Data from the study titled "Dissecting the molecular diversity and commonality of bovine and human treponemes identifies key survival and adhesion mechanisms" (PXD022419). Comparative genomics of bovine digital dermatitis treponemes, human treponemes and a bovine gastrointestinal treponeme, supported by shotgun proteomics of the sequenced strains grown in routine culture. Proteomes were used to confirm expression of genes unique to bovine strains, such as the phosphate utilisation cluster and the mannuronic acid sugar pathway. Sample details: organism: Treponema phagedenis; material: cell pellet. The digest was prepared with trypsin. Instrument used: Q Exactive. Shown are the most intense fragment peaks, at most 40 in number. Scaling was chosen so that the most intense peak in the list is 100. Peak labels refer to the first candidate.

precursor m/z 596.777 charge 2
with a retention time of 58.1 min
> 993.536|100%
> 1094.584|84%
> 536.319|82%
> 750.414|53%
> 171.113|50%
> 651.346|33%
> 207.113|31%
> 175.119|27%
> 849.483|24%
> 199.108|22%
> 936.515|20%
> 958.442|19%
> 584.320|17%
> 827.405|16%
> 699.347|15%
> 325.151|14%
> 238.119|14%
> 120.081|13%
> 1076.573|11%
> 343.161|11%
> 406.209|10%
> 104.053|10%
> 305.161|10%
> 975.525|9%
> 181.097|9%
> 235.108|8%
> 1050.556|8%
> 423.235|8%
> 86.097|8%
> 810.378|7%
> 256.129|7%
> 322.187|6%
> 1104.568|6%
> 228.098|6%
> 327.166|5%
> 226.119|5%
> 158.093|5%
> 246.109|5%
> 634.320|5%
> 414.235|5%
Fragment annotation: 175.119 -> y1+, 584.320 -> y4+, 699.347 -> y5+, 827.405 -> y6+, 958.442 -> y7+, 235.108 -> b2+, 158.093 -> y1-NH3+, 810.378 -> y6-NH3+, 207.113 -> a2+, 104.053 -> immonium M, 120.081 -> immonium F
Rank 1: SFMQDFYVR
Confidence in the match: confident
Elemental formula: C55H77N13O15S
Theoretical neutral mass: 1191.5383 Da
Intensity explained: 21%
Bond coverage: 5 of 8
Observed mass: 1191.539 Da